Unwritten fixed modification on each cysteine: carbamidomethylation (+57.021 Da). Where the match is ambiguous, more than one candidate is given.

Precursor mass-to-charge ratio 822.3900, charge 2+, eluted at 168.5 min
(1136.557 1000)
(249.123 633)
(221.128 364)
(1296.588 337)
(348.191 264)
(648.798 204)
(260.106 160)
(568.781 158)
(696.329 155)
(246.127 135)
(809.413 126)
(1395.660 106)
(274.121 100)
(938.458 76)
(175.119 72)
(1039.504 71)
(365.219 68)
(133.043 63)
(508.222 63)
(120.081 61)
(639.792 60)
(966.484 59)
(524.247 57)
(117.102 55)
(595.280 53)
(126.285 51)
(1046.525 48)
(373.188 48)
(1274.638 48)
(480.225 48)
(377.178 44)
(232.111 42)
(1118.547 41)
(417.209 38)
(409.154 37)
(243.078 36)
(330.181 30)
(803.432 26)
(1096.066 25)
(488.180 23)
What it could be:
  TFVCPTEITAFSDR, 99%
Molecular formula: C72H110N18O24S | Monoisotopic mass: 1642.7661 Da | Precursor mass error: -0.4 ppm | Explained intensity: 85% | Cleavages seen: 11 of 13 | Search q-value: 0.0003 | Order not fixed by the main ion series: T1-F2, S12-D13
Ions assigned: {"120.081": "immonium F", "133.043": "immonium C(cam)", "175.119": "y1", "221.128": "a2", "232.111": "int. VC-CO", "249.123": "b2", "260.106": "int. VC", "330.181": "b3-H2O", "348.191": "b3", "377.178": "y3", "480.225": "a4", "488.180": "int. CPTE", "508.222": "b4", "524.247": "y4", "568.781": "y10²⁺", "595.280": "y5", "639.792": "y11-H2O²⁺", "648.798": "y11²⁺", "696.329": "y6", "809.413": "y7", "938.458": "y8", "1039.504": "y9", "1118.547": "y10-H2O", "1136.557": "y10", "1296.588": "y11", "1395.660": "y12"}

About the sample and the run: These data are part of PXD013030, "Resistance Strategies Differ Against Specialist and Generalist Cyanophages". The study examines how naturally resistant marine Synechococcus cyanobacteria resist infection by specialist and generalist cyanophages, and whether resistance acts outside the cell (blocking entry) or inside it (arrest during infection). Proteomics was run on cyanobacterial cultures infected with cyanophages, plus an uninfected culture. Experimental condition: organism: Synechococcus; treatment: cyanophage infection. The proteins were cleaved with trypsin. The instrument in this experiment was Q Exactive; ions were fragmented by HCD.